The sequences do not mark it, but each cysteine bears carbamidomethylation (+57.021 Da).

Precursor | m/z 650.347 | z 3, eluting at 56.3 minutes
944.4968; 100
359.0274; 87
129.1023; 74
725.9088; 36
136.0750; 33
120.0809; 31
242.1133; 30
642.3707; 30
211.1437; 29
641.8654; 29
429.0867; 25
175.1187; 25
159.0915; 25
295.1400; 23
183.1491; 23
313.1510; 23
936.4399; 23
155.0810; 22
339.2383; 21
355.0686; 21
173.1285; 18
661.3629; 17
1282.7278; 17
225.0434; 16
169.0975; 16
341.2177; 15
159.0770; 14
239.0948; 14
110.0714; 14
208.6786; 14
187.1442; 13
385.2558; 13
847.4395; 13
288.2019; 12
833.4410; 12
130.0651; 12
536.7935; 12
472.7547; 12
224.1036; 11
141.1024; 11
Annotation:
* 120.0809 = Imm-F
* 159.0770 = a2
* 159.0915 = Imm-W
* 175.1187 = y1
* 224.1036 = int. PGS-H2O
* 242.1133 = int. PGS
* 313.1510 = int. APGS
* 339.2383 = int. PLK
* 385.2558 = y3
* 472.7547 = y7++
* 536.7935 = y8++
* 641.8654 = y10++
* 642.3707 = y10++ iso1
* 661.3629 = y5
* 725.9088 = y12++
* 847.4395 = y6
* 944.4968 = y7
* 1282.7278 = y10
Best match: DAPGSAPAPLKPWFELPR [very likely, 90%]
Calculated mass: 1948.0207 Da
Backbone bonds with an ion: 8 of 17
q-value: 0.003
Observed mass: 1948.019 Da
Residues the ladder does not order: D1-A6, P7-A8, P9-L10, F14-E15, L16-P17

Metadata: Cleaved with trypsin. Run on Q Exactive, fragmented with HCD.